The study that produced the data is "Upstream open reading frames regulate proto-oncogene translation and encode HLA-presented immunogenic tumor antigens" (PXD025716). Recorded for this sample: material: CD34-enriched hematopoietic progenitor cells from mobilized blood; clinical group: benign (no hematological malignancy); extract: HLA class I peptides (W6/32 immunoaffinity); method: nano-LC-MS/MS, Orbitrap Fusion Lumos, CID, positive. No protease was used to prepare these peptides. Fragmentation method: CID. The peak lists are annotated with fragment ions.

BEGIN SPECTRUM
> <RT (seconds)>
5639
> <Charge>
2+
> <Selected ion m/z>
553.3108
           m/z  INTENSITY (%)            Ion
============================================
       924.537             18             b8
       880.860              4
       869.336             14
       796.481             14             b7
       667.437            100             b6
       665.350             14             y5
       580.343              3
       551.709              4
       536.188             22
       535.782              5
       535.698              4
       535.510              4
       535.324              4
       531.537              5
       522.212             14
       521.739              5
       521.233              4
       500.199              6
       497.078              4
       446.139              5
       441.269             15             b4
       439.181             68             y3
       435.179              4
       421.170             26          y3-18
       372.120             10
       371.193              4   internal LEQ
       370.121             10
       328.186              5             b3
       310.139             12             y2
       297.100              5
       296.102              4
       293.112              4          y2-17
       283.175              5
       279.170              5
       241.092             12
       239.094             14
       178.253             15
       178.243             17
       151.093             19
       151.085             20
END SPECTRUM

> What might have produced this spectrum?
VLDILLEQY
Match confidence: near certain, 99%
Close rivals: none found

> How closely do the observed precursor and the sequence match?
+0.3 ppm, based on a calculated m/z of 553.3106.

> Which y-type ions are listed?
y2, y3 and y5.

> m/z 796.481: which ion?
Identity of m/z 796.481: b7 - the first 7 residues (VLDILLE), charge 1+.